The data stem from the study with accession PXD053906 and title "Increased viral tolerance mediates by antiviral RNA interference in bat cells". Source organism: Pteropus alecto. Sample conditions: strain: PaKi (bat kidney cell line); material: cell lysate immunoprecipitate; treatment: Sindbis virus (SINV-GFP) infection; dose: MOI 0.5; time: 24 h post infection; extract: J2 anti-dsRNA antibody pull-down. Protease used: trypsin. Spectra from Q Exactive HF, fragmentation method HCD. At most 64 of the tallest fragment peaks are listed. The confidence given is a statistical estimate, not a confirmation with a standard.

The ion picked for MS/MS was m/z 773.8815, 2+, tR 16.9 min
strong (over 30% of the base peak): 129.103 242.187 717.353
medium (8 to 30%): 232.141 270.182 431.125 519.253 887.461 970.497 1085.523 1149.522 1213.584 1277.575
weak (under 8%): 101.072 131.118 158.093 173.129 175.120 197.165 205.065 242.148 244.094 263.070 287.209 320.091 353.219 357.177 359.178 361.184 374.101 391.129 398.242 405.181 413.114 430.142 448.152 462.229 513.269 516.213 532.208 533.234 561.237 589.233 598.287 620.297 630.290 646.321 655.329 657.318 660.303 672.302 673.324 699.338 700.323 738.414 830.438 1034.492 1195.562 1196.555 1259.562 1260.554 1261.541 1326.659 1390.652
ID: [Carbamidomethyl]-VLQDM[Oxidation]GLPTGTEGR
Certainty: 0.85
Competing matches: none found
Calculated mass: 1545.7457 Da
Mass error: +1.8 ppm
Share of listed intensity explained: 88%
Bond coverage: 13 of 13
Order taken from the database: none
Peak annotations: 101.07 -> imm Q; 129.10 -> a1; 158.09 -> y1-NH3; 175.12 -> y1; 205.07 -> M[Oxidation]G internal; 232.14 -> y2; 242.19 -> a2; 244.09 -> QD internal; 263.07 -> DM[Oxidation] internal; 270.18 -> b2; 320.09 -> DM[Oxidation]G internal; 357.18 -> LQD internal; 359.18 -> y7++; 361.18 -> y3; 391.13 -> QDM[Oxidation] internal; 398.24 -> b3; 448.15 -> QDM[Oxidation]G internal; 462.23 -> y4; 513.27 -> b4; 519.25 -> y5; 620.30 -> y6; 630.29 -> y12-H2O++; 660.30 -> b5; 699.34 -> y7-H2O; 700.32 -> y7-NH3; 717.35 -> y7; 830.44 -> y8; 887.46 -> y9; 970.50 -> y10-CH4SO; 1034.49 -> y10; 1085.52 -> b10; 1149.52 -> y11; 1213.58 -> y12-CH4SO; 1259.56 -> y12-H2O; 1260.55 -> y12-NH3; 1277.58 -> y12; 1326.66 -> y13-CH4SO; 1390.65 -> y13